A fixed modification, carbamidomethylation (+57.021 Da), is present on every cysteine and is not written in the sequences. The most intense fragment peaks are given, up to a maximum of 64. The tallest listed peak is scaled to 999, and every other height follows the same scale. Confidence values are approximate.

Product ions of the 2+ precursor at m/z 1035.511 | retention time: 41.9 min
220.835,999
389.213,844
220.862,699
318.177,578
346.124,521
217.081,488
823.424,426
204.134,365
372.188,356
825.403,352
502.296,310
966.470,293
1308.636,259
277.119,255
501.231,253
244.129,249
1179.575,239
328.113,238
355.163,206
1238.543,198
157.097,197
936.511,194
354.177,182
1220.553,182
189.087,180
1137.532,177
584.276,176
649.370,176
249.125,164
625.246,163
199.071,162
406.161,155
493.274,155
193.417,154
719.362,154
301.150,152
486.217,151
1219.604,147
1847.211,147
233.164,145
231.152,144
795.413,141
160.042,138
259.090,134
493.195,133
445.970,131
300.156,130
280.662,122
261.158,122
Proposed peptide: GVSEEFIENEISSFIANGK
P(correct): 99%
Modified residues: none
Elemental formula: C91H140N22O33
Explained intensity: 45%
Bond coverage: 10 of 18
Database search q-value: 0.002
Source protein: 26S proteasome regulatory subunit RPN7, putative (PF3D7_1129200, Q8II71)
Residues: 328-346
Organism: Plasmodium falciparum
Labelled peaks: 389.213 [y4], 318.177 [y3], 346.124 [internal-SEE], 823.424 [y8], 204.134 [y2], 372.188 [y4-NH3], 502.296 [y5], 1308.636 [y12], 244.129 [b3], 328.113 [internal-SEE-H2O], 355.163 [b4-H2O], 157.097 [b2], 936.511 [y9], 649.370 [y6], 406.161 [internal-EEF], 719.362 [y7-NH3], 301.150 [y3-NH3], 486.217 [internal-IENE], 493.195 [internal-SEEF]

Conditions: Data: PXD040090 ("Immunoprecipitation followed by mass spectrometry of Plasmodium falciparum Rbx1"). The biological material was derived from Plasmodium falciparum 3D7. Interaction partners of the Plasmodium falciparum RING-box protein Rbx1 were identified by Myc-Trap immunoprecipitation from parasites episomally expressing myc-tagged PfRbx1. Wild type D10 parasites processed the same way served as the control, with three experiments each. Recorded for this sample: genotype: episomal PfRbx1-myc expression; treatment: Myc-Trap immunoprecipitation; extract: anti-Myc immunoprecipitate eluate. The sample was digested using trypsin. The mass spectrometer used was Q Exactive HF, with HCD as the fragmentation method.